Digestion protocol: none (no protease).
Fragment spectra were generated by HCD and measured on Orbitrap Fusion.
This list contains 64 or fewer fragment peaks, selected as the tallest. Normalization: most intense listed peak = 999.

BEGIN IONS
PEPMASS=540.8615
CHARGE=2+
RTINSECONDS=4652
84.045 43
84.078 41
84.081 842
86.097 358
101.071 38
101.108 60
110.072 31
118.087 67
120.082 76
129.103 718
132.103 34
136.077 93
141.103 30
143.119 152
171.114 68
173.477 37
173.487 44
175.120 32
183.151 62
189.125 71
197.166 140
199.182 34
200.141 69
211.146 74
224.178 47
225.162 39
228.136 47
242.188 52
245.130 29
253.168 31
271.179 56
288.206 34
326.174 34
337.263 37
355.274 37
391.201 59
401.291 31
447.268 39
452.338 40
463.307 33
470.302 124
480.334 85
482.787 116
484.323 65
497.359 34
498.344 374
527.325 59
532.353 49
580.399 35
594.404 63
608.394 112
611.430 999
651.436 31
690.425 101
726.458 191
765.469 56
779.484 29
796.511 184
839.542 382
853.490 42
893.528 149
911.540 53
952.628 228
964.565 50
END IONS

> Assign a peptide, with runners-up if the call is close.
#1 KLLDPLLRI 98%

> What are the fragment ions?
611.430 is y5+, 84.081 is immonium K-NH3, 839.542 is y7+, 86.097 is immonium L/I, 952.628 is y8+, 726.458 is y6+, 470.302 is b4+, 480.334 is int. PLLR, 594.404 is y5-NH3+, 101.108 is a1+, 271.179 is y2-NH3+, 242.188 is b2+, 532.353 is precursor-NH3++, 224.178 is b2-H2O+, 225.162 is b2-NH3+, 337.263 is b3-H2O+, 355.274 is b3+, 132.103 is y1+, 326.174 is int. LDP, 288.206 is y2+, 401.291 is y3+
Probably mixed in: GLDPRLLQAV [z=2] - 118.087 is y1+, 171.114 is b2+, 189.125 is y2+, 765.469 is b7+, 796.511 is y7+, 893.528 is b8+, 911.540 is y8+, 964.565 is b9+